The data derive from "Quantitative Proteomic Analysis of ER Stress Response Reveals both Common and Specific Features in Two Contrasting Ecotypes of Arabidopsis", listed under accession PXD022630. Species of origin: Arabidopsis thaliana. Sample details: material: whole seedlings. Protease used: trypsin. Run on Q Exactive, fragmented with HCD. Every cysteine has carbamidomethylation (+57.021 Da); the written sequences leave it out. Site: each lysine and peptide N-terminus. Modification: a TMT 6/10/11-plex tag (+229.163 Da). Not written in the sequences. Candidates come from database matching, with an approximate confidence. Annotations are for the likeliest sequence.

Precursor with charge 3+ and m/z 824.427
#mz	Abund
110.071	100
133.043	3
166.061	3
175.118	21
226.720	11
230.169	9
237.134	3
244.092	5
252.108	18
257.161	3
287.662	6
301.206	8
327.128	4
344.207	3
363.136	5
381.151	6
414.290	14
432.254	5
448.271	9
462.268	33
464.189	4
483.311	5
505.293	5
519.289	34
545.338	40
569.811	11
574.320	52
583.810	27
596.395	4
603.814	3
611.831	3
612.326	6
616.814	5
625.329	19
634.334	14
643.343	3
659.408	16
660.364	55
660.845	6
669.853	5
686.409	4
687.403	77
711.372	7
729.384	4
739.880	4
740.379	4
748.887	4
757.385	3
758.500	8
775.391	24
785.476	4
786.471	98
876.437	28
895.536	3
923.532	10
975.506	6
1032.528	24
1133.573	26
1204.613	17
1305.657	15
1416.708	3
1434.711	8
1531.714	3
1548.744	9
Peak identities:
mz,ion
110.071,imm. H
133.043,imm. C(cam)
175.118,y1
230.169,cleaved tag
237.134,int(VH)
244.092,int(NE)
252.108,int(HN)
257.161,y2-NH3
301.206,b1
363.136,int(HNE-H2O)
381.151,int(HNE)
414.290,b2
432.254,y4
462.268,b6++
519.289,b7++
545.338,y5
574.320,b3
583.810,b8++
625.329,b9-H2O++
634.334,b9++
643.343,y6-NH3
659.408,a4
660.364,y6
660.845,b10-H2O++
669.853,b10++
687.403,b4
711.372,b11-H2O++
739.880,b12-H2O++
740.379,b12-NH3++
748.887,b12++
757.385,y7-H2O
775.391,y7
786.471,b5
876.437,y8
895.536,a6
923.532,b6
975.506,y9
1032.528,y10
1133.573,y11
1204.613,y12
1305.657,y13
1434.711,y14
1531.714,y15-NH3
1548.744,y15
ID: AICIVHNETATGVTN(+0.98)DISAVR 0.99
Calculated monoisotopic mass: 2470.2689 Da
Bonds covered: 18 of 20
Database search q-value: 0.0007
Neutral mass: 2470.259 Da
Stretches of unproven order: S18-V20